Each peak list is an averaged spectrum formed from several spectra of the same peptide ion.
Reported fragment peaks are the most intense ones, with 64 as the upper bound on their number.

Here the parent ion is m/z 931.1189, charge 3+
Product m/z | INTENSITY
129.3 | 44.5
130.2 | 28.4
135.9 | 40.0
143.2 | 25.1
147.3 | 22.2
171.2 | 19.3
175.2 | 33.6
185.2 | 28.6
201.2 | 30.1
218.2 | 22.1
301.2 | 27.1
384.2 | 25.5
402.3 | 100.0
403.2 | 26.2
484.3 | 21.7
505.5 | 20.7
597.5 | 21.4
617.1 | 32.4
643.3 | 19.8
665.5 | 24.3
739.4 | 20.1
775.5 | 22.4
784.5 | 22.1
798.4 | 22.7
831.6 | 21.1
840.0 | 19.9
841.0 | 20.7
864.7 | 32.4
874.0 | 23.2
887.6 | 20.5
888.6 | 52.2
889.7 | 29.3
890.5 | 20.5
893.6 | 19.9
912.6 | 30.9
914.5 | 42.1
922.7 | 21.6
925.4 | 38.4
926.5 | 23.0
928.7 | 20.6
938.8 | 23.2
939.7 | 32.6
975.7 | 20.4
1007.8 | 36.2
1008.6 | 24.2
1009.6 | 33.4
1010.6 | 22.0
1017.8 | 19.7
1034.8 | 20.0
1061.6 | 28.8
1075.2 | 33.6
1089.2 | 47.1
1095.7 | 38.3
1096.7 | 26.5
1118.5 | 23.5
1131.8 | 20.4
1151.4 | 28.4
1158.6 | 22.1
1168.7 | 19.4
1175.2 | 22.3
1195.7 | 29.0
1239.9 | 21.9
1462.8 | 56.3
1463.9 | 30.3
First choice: LSLETAYHVLDESTHYSSDLQPSAK
Conf.: 0.99
Competing matches: -
PTMs: none
Formula: C122H187N31O44
Calculated monoisotopic mass: 2790.3348 Da
Share of listed intensity explained: 46%
Cleavages seen: 16 of 24
Explained peaks:
129.3 → y1-H2O+
135.9 → imm Y
147.3 → y1+
201.2 → b2+
218.2 → y2+
402.3 → y4+
403.2 → y4+ 13C
597.5 → b6-H2O+
617.1 → y11++
643.3 → y6+
775.5 → y14++
840.0 → b15-H2O++
864.7 → y23+++
887.6 → a8+ or y24-H2O+++
893.6 → y24+++
925.4 → precursor-H2O+++
938.8 → y17++
1007.8 → y18++
1017.8 → b18++
1075.2 → b19++
1089.2 → y19++
1095.7 → y10+
1096.7 → y10+ 13C
1131.8 → b20++
1175.2 → y21++
1195.7 → b21++
1239.9 → y22++

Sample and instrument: The sample comes from Zea mays. Spectra were acquired by HCD fragmentation. Fragment tolerance: 0.5 m/z.